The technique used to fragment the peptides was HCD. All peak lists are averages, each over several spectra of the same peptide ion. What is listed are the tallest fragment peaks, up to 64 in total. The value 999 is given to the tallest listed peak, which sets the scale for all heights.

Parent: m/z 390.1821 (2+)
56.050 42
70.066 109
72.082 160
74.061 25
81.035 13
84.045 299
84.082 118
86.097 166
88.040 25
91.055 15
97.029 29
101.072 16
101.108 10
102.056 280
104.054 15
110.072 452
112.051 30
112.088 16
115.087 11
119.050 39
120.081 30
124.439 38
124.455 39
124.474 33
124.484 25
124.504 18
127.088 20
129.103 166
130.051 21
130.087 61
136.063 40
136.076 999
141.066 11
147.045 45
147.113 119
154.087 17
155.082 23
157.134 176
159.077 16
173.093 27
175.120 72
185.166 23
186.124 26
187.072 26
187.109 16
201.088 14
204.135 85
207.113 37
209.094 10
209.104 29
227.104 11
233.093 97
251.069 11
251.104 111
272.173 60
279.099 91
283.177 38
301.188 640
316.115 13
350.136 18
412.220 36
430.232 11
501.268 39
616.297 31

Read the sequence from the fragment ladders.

The 2+ precursor at m/z 390.1821 corresponds to a neutral mass of 778.350 Da.

y series, read from the C-terminus, starting from water plus a proton (19.018):
y1 147.113: +128.095 = K
y2 204.135: +57.022 = G
y3 301.188: +97.053 = P
y4 430.232: +129.044 = E
y5 501.268: +71.036 = A
y6 616.297: +115.029 = D
How far from the last y ion to MH+? 163.06 = Y

Reading from the N-terminal end, the b series starts at a proton (1.007):
b2 279.099: +278.092 = possibly D + Y, or F + M, or M + M(+15.99) (order not shown)
b3 350.136: +71.037 = A

The matched peptide is YDAEPGK, calculated mass 778.350 Da.

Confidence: near certain
Interpreted peaks: 147.113 = y1, 204.135 = y2, 301.188 = y3, 430.232 = y4, 501.268 = y5, 616.297 = y6, 279.099 = b2, 350.136 = b3, 129.103 = y1-H2O, 130.087 = y1-NH3, 186.124 = y2-H2O, 187.109 = y2-NH3, 283.177 = y3-H2O, 412.220 = y4-H2O, 251.104 = a2, 127.088 = internal PG-CO, 155.082 = internal PG, 159.077 = internal DA-CO, 173.093 = internal AE-CO, 187.072 = internal DA, 201.088 = internal AE, 209.094 = internal EP-H2O, 227.104 = internal EP, 316.115 = internal DAE, 70.066 = imm P, 84.045 = imm E-H2O, 84.082 = imm K-NH3, 88.040 = imm D, 101.108 = imm K, 102.056 = imm E, 136.076 = imm Y